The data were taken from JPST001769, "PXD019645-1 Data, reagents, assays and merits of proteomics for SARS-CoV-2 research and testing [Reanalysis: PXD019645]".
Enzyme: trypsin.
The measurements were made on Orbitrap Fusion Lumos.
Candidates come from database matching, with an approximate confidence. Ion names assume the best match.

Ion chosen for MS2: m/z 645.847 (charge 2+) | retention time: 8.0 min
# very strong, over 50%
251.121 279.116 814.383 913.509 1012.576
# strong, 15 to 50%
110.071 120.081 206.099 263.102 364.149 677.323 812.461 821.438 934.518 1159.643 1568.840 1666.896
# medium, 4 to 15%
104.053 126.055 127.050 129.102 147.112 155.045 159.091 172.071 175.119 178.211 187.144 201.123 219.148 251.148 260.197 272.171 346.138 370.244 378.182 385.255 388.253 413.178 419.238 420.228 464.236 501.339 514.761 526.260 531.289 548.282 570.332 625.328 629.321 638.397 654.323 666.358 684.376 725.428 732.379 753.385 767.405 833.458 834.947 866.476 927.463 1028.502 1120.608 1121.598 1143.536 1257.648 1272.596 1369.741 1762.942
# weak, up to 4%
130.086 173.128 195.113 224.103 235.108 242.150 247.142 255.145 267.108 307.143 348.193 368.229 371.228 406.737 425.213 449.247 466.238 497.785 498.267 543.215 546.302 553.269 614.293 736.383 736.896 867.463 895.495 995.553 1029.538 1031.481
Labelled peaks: 147.112 [y(1) +K], 260.197 [y(2) +L], 388.253 [y(3) +Q], 501.339 [y(4) +L], 638.397 [y(5) +H], 725.428 [y(6) +S], 812.461 [y(7) +S], 406.737 [y(7)^2+], 913.509 [y(8) +T], 1012.576 [y(9) +V], 1159.643 [y(10) +F], 279.116 [b(2) +MF], 378.182 [b(3) +V], 129.102 [y(1)-H2O], 130.086 [y(1)-NH3], 370.244 [y(3)-H2O], 371.228 [y(3)-NH3], 895.495 [y(8)-H2O], 995.553 [y(9)-NH3], 497.785 [y(9)-H2O^2+], 251.121 [a(2)], 173.128 [VT-CO internal], 201.123 [VT internal], 219.148 [FV-CO internal], 242.150 [LQ internal], 247.142 [FV internal], 251.148 [HL internal], 348.193 [FVT internal], 413.178 [TSSH internal], 425.213 [SSHL internal], 466.238 [SHLQ internal], 104.053 [Imm-M], 110.071 [Imm-H], 120.081 [Imm-F]
Best match: MFVTSSHLQLK (confidence 0.99)
PTMs: none | Molecular formula: C58H95N15O16S | Calculated mass: 1289.6802 Da | Explained intensity: 46% | Bonds covered: 10 of 10 | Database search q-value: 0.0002 | Precursor neutral mass: 1289.679 Da | Residues whose order the peaks leave open: none
Likely also present: FDTIHEEFPR, charge 2, m/z 645.81; its peaks: 175.119 [y(1)], 263.102 [b(2)], 272.171 [y(2)], 364.149 [b(3)], 419.238 [y(3)], 548.282 [y(4)], 614.293 [b(5)], 677.323 [y(5)], 814.383 [y(6)], 927.463 [y(7)], 1143.536 [y(9)]